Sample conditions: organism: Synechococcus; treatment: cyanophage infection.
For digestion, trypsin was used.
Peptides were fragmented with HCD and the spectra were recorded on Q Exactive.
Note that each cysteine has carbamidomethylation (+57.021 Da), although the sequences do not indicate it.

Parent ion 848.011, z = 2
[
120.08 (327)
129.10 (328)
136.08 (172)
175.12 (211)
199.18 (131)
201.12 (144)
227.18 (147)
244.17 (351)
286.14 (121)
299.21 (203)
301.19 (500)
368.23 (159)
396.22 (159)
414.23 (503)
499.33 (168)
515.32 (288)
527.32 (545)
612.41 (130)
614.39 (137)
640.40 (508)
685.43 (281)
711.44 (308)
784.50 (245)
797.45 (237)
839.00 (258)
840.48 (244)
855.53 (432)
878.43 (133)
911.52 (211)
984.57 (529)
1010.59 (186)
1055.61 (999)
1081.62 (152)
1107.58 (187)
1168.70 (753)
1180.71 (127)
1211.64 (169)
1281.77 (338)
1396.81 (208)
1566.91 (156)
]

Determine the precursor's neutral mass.
Evaluating 2 × (m/z − 1.00728) gives 1694.007 Da.

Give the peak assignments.
y2 +PK: 244.17
y3 +G: 301.19
y5 +TL: 515.32
y6 +V: 614.39
y7 +A: 685.43
y8 +V: 784.50
y9 +A: 855.53
y10 +E: 984.57
y11 +A: 1055.61
y12 +L: 1168.70
y13 +I: 1281.77
y14 +D: 1396.81
y16 +GI: 1566.91
b3 +KGI: 299.21
b5 +DI: 527.32
b6 +L: 640.40
b7 +A: 711.44
b8 +E: 840.48
b9 +A: 911.52
b10 +V: 1010.59
b11 +A: 1081.62
b12 +V: 1180.71
y1-H2O: 129.10
b4-H2O: 396.22
a5: 499.33
a6: 612.41
parent-H2O^2: 839.00
internal IL-CO: 199.18
internal VT: 201.12
internal IL: 227.18
internal GID: 286.14

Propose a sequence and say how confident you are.
KGIDILAEAVAVTLGPK
Confidence in the match: 0.99